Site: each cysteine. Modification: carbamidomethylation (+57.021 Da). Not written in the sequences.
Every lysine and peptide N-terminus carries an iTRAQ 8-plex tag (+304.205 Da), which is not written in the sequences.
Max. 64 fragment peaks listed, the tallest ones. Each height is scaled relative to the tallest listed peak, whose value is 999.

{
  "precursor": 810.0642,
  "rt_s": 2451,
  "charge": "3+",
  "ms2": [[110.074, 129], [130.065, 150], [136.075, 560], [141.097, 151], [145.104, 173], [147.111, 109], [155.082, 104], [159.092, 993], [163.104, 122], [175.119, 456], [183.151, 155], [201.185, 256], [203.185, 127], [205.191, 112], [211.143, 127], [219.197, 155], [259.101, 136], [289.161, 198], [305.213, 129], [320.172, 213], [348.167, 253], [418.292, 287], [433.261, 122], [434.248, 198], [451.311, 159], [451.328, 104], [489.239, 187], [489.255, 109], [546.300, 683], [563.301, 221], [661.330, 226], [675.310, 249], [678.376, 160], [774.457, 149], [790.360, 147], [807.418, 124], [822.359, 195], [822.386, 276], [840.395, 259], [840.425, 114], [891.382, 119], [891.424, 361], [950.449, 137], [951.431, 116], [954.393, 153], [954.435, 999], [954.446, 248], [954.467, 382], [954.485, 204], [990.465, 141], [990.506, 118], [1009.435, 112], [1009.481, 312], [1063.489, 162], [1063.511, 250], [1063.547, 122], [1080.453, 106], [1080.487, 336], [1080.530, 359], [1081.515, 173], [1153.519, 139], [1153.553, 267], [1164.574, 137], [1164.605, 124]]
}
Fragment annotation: y1 +R 175.12, y2 +N 289.16, y4 +AE 489.24, y6 +GE 675.31, y7 +F 822.39, y8 +Q 950.45, y9 +L 1063.51, b4 678.38, b5 +E 807.42, b7 +SD 1009.48, b8 +A 1080.53, b8-17 1063.49, immonium W 159.09, tag ion 305.21
Peptide call: QSSAESDAWVLQFGEAENR
Match confidence: secure
PTMs: only the fixed ones
Theoretical neutral mass: 2427.1609 Da
Error: +4.0 ppm
Bonds covered: 11 of 18
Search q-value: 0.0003
Source protein: Mab-21 like 2 (MAB21L2, A0ABI7ZKX5)

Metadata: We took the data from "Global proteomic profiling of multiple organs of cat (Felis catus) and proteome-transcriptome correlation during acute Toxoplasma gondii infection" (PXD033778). Derived from Felis catus. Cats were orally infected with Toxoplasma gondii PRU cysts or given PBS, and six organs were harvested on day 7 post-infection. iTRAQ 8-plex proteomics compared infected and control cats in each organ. Digestion enzyme: trypsin. The mass spectrometer was TripleTOF 5600.